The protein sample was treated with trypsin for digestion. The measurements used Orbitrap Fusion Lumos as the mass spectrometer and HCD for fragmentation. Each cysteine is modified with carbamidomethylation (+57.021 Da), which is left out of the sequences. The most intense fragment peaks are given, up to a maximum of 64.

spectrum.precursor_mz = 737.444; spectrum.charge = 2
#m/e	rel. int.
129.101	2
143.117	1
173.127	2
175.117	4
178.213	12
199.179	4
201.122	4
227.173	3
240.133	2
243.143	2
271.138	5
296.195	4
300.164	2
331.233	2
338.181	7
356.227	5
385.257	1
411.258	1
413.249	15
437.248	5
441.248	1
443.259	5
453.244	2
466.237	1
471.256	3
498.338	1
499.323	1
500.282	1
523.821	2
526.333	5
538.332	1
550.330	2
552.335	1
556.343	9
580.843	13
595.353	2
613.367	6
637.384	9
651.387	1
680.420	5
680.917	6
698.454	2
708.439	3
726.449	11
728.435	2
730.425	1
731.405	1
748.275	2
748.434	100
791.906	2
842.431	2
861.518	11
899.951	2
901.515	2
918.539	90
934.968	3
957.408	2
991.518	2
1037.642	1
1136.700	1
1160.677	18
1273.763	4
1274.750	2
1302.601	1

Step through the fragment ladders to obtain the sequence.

The neutral mass calculated from the precursor m/z 737.444 and charge 2+ is 1472.873 Da.

The y ladder begins at 19.018 (water plus a proton) and is read from the C-terminus:
y1 175.117: +156.099 = R
y2 338.181: +163.064 = Y
y3 437.248: +99.067 = V
y4 550.330: +113.082 = L/I
y5 651.387: +101.057 = T
y6 748.434: +97.047 = P
y7 861.518: +113.084 = L/I
y8 918.539: +57.021 = G
y(n) 1160.677: +242.138 = tentatively E + L/I, or K + N, order unknown
y(n) 1273.763: +113.086 = L/I
Last y ion to whole peptide (MH+): 200.12 = tentatively L/I + S, or T + V, order unknown

We read the b series from the N-terminus, starting from a proton (1.007):
b2 201.122: +200.115 = tentatively L/I + S, or T + V, order unknown
b(n) 556.343: +355.221 = a gap, not read here
b(n) 613.367: +57.024 = G
b(n) 726.449: +113.082 = L/I
b(n) 1037.642: +311.193 = a gap, not read here
b(n) 1136.700: +99.058 = V
(MH+ - H2O) less the final b ion: 319.17 = tentatively R + Y, order unknown

These singly charged ions give only part of the sequence: [200.115 Da]L[242.138 Da]GLPTLVYR. Any L could be I.

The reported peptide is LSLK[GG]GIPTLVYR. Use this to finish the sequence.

Gap 200.115 -> LS (200.116)
Gap 242.138 -> K[GG] (242.138)
The whole peptide comes to 1472.871 Da, against 1472.873 measured.

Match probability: 99%
Identified fragments: 173.127 = a2, 175.117 = y1, 201.122 = b2, 296.195 = b3-H2O, 300.164 = K[GG]G internal, 338.181 = y2, 356.227 = LK[GG] internal, 411.258 = PTLV internal, 413.249 = LK[GG]G internal, 437.248 = y3, 443.259 = SLK[GG] internal, 500.282 = SLK[GG]G internal, 526.333 = LK[GG]GI internal, 538.332 = b4-H2O, 550.330 = y4, 556.343 = b4, 580.843 = y9²⁺, 595.353 = b5-H2O, 613.367 = b5, 637.384 = y10²⁺, 651.387 = y5, 698.454 = a6, 708.439 = b6-H2O, 726.449 = b6, 728.435 = precursor-H2O²⁺, 730.425 = y6-H2O, 731.405 = y6-NH3, 748.434 = y6, 861.518 = y7, 901.515 = y8-NH3, 918.539 = y8, 1037.642 = b9, 1136.700 = b10, 1160.677 = y9, 1273.763 = y10